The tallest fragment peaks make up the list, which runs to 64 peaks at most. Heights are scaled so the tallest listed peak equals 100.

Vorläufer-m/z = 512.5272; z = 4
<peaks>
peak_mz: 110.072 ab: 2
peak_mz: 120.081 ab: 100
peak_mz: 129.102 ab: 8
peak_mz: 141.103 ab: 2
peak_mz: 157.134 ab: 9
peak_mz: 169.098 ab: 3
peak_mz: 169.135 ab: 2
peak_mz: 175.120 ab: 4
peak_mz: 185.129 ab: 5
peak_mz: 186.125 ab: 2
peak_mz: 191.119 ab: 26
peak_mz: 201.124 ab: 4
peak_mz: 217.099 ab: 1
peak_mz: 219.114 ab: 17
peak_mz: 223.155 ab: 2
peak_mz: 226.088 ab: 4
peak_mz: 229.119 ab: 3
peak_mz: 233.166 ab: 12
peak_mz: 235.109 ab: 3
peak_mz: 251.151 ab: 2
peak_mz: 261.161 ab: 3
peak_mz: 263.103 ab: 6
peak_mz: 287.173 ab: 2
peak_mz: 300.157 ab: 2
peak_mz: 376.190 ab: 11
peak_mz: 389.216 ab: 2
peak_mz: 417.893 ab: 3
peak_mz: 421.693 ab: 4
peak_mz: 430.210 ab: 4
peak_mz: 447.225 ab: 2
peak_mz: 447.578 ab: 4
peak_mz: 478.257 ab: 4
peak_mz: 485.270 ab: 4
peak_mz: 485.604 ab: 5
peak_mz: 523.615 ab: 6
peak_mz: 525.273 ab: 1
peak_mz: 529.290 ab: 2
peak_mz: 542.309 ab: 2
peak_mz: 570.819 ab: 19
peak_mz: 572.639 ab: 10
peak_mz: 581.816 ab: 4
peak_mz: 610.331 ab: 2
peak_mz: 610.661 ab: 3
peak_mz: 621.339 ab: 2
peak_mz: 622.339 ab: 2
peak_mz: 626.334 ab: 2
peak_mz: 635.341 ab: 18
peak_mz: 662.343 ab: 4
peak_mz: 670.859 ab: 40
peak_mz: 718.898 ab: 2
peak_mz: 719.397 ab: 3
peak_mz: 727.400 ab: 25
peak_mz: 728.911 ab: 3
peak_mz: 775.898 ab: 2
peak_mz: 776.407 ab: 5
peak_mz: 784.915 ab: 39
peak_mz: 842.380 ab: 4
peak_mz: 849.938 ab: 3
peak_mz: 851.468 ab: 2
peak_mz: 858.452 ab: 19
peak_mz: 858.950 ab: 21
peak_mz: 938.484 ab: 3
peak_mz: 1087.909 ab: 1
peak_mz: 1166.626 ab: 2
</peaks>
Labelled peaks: 120.08 immonium F | 157.13 internal AL-CO | 175.12 y1 | 185.13 internal AL | 186.13 internal GK | 191.12 a2 | 201.12 internal DL-CO | 219.11 b2 | 229.12 internal DL | 233.17 internal LF-CO | 235.11 internal FD-CO | 261.16 internal LF | 263.10 internal FD | 300.16 internal DLA | 376.19 internal LFD | 447.23 internal ALFD | 447.58 y11+++ | 478.26 y7++ | 485.27 y12+++ | 485.60 y12+++ isotope | 523.62 y13+++ | 542.31 y8++ | 570.82 y9++ | 572.64 y14+++ | 610.33 y15+++ | 610.66 y15+++ isotope | 626.33 y10-H2O++ | 635.34 y10++ | 662.34 y11-NH3++ | 670.86 y11++ | 727.40 y12++ | 776.41 y13-NH3++ | 784.92 y13++ | 849.94 y14-NH3++ | 858.45 y14++ | 858.95 y14++ isotope | 938.48 y7-NH3
Candidate: FALFDLAEGKSYQFRVR
ID confidence: high, 99%
Other candidates: n/a
Modifications: none | Molecular formula: C96H143N25O25 | Calculated mass: 2046.0687 Da | Precursor mass error: +5.4 ppm | Backbone bonds with an ion: 10 of 16 | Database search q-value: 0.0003 | Observed mass: 2046.080 Da | Residues whose order the peaks leave open: F1-A2, S11-V16

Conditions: Organisms in this study: Anolis carolinensis and Pogona vitticeps. Conditions of this sample: material: back skin. Proteolytic enzyme: trypsin. Note that the data were acquired on Orbitrap Exploris 480 with HCD fragmentation.